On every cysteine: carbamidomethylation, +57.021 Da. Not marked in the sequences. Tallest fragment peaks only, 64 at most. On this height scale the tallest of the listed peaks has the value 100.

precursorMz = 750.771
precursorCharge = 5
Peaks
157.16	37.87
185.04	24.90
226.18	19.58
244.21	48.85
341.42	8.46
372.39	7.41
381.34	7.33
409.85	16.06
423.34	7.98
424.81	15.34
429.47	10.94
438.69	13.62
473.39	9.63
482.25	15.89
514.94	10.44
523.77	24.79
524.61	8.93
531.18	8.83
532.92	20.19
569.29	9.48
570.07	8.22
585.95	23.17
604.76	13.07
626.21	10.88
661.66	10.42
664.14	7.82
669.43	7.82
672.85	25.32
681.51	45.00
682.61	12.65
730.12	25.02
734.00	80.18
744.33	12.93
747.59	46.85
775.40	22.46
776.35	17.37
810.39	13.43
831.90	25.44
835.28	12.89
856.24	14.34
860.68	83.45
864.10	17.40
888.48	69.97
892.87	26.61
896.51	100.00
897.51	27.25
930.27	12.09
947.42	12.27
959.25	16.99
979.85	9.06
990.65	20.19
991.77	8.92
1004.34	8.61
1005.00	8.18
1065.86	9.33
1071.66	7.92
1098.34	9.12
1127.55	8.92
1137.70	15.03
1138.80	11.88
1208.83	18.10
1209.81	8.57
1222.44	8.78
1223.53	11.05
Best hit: SPQN[Deamidated]SHSHSTPSSSVRPNSPSPTALAFGDHPIVQPK
ID confidence: 80%
Close rivals: SPQ[Deamidated]NSHSHSTPSSSVRPNSPSPTALAFGDHPIVQPK - 15%
These differ only in where the modification sits.
Peak identities, assuming the first:
ion	m/z
y26^3	896.51
y2	244.21
y6	681.51
a2	157.16
b2	185.04
b10^2	532.92
y9	990.65
y2-18	226.18
y11	1208.83
y25^3	864.10
y7^2	409.85
b9^2	482.25
y10	1137.70
b8^2	438.69
y6+i	682.61
y10+i	1138.80
y12^2	661.66
y9+i	991.77
y11+i	1209.81
y6^2	341.42
b21-18^2	1071.66
y3	372.39

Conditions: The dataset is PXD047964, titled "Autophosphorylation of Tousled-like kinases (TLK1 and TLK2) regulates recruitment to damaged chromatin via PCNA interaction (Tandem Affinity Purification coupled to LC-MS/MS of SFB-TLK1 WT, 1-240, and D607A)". The sample derives from Homo sapiens. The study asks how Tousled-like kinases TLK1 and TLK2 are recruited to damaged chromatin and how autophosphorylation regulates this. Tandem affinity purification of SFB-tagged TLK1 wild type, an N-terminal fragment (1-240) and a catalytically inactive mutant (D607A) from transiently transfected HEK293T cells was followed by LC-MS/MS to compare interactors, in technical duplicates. Recorded for this sample: strain: HEK293T; material: cells; treatment: tandem affinity purification with SFB-TLK1 bait; extract: streptavidin and S-protein affinity purified complexes. Peptides were produced with trypsin as the protease. Measured on Orbitrap Fusion Lumos. Fragment tolerance: 0.5 m/z.